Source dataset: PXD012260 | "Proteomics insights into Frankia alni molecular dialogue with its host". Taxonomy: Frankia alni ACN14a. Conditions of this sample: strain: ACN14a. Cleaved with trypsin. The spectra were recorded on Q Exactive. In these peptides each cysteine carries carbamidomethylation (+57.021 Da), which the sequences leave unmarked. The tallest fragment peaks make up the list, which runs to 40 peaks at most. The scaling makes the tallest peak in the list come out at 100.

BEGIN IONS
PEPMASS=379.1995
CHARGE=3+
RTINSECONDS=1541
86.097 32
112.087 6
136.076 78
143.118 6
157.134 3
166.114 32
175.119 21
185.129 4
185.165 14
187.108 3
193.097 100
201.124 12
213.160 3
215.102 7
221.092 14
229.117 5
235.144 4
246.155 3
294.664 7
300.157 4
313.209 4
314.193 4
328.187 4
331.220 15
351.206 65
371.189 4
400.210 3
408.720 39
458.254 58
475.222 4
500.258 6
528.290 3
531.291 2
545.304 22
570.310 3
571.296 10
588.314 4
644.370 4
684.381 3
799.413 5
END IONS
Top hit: GYVDLAADRR, 99%
Modified residues: none
Chemical formula: C48H78N16O16
Calculated monoisotopic mass: 1134.5782 Da
Mass error: -1.3 ppm
Matched intensity: 88%
Bond coverage: 6 of 9
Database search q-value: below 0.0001
Protein: Hydrolase (FRAAL3995, Q0RIN1)
Precursor neutral mass: 1134.577 Da
Order taken from the database: G1-Y2, A6-D8
Peak identities: 193.10 a2, 136.08 immonium Y, 351.21 y6^2, 458.25 y8^2, 408.72 y7^2, 86.10 immonium L/I, 166.11 y2^2, 175.12 y1, 331.22 y2, 221.09 b2, 201.12 int. DL-CO, 571.30 y5-NH3, 215.10 int. VD, 294.66 y5^2, 500.26 y4-NH3, 112.09 immonium R-NH3, 229.12 int. DL, 314.19 y2-NH3, 185.13 int. LA, 328.19 int. VDL, 313.21 y2-H2O, 300.16 int. DLA, 157.13 int. LA-CO, 684.38 y6-NH3, 187.11 int. VD-CO, 400.21 y7-NH3^2, 570.31 y5-H2O